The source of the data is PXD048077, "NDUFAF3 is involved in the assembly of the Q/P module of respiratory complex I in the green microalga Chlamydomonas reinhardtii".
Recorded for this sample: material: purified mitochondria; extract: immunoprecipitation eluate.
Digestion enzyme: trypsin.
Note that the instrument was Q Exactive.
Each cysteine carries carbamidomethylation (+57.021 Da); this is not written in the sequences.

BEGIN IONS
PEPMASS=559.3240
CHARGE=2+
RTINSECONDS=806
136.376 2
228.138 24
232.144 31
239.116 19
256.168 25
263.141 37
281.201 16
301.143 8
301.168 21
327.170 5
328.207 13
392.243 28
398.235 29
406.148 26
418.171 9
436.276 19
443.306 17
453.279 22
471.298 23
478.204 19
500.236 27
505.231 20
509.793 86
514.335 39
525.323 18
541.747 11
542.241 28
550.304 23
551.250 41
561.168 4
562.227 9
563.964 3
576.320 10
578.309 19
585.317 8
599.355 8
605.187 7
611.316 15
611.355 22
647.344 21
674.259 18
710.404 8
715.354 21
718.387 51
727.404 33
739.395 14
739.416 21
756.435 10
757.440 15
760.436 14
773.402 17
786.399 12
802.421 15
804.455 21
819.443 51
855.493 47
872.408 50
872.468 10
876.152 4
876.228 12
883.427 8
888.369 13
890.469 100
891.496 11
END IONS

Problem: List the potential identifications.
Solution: VKATAAGQKPF 0.99

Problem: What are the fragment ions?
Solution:
- 263.141: y2
- 576.320: y5
- 647.344: y6
- 718.387: y7
- 819.443: y8
- 890.469: y9
- 509.793: y10 2+
- 471.298: b5
- 599.355: b7
- 727.404: b8
- 855.493: b9
- 802.421: y8-NH3
- 872.468: y9-H2O
- 281.201: b3-H2O
- 453.279: b5-H2O

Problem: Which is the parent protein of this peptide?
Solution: Carbonic anhydrase (beta-CA2, Q39590), residues 112 to 122; the same sequence is also encoded elsewhere (other genes: 3).

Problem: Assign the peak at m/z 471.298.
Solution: The signal at m/z 471.298 corresponds to b5, namely the first 5 residues (VKATA), charge 1+.

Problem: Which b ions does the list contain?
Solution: b5, b7, b8 and b9.